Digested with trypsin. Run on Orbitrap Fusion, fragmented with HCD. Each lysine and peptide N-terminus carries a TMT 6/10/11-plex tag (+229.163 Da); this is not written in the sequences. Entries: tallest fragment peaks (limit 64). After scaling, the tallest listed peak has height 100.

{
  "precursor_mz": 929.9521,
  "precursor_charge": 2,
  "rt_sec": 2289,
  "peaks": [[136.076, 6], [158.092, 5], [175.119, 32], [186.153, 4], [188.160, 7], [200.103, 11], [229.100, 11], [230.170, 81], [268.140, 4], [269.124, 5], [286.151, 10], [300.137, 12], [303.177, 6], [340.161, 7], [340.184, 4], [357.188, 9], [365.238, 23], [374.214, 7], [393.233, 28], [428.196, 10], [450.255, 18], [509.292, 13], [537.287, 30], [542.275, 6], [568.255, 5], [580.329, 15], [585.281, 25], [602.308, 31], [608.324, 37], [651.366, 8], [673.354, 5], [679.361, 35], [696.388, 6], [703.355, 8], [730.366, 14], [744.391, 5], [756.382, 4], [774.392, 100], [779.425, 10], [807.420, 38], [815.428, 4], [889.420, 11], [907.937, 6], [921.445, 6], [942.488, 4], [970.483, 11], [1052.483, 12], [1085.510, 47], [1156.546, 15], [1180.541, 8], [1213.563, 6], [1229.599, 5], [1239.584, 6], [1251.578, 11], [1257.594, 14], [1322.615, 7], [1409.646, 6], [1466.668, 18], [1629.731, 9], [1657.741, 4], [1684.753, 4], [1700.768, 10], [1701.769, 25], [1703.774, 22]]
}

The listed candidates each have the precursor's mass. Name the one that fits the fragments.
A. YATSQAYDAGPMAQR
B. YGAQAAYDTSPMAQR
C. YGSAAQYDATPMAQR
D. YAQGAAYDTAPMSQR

Candidate C, YGSAAQYDATPMAQR.

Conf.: 0.99
Assignments:
ion	m/z
imm Y	136.08
y1-NH3+	158.09
y1+	175.12
internal AQ	200.10
internal PM	229.10
cleaved tag	230.17
y2-NH3+	286.15
internal PMA	300.14
y2+	303.18
y3-NH3+	357.19
a1+	365.24
y3+	374.21
b1+	393.23
internal PMAQ	428.20
b2+	450.26
a3+	509.29
b3+	537.29
a4+	580.33
y5-NH3+	585.28
y5+	602.31
b4+	608.32
a5+	651.37
b5+	679.36
y6+	703.36
y7-H2O+	756.38
y7+	774.39
a6+	779.43
b6+	807.42
y8+	889.42
parent-NH3++	921.45
a7+	942.49
b7+	970.48
y9+	1052.48
b8+	1085.51
b9+	1156.55
y10+	1180.54
a10+	1229.60
b10-H2O+	1239.58
y11+	1251.58
b10+	1257.59
y12+	1322.62
y13+	1409.65
y14+	1466.67